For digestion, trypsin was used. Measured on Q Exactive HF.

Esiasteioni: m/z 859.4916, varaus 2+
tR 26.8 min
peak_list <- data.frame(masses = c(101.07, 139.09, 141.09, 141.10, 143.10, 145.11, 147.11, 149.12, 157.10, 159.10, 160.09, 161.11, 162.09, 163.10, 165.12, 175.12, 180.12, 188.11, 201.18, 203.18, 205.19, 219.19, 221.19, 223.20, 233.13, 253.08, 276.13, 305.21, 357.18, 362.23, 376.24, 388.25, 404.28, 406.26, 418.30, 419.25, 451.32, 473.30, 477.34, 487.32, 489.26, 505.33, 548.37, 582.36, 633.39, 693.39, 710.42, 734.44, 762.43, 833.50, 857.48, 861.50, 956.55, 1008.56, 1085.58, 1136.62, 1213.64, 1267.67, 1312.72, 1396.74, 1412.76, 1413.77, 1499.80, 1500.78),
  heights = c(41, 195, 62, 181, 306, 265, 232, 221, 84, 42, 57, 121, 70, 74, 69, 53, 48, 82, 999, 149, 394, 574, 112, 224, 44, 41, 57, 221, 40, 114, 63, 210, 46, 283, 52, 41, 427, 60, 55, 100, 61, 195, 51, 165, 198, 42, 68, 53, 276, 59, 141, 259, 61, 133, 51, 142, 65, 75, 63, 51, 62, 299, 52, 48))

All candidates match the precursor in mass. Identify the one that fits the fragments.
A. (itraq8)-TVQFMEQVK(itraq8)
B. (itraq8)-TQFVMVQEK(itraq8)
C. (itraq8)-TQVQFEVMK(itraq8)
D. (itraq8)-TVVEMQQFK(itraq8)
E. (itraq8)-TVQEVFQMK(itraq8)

(itraq8)-TVQEVFQMK(itraq8) (E). Counting the matched b and y ions gives 8 for A, 4 for B, 8 for C, 6 for D and 14 for E.

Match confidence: high
Peak labels:
101.07: Imm-Q
305.21: tag ion
357.18: internal VQE
406.26: b1
451.32: y1
477.34: a2
487.32: b2-18
505.33: b2
582.36: y2
633.39: b3
693.39: y3-17
710.42: y3
734.44: a4
762.43: b4
833.50: a5
857.48: y4
861.50: b5
956.55: y5
1008.56: b6
1136.62: b7
1267.67: b8
1312.72: y8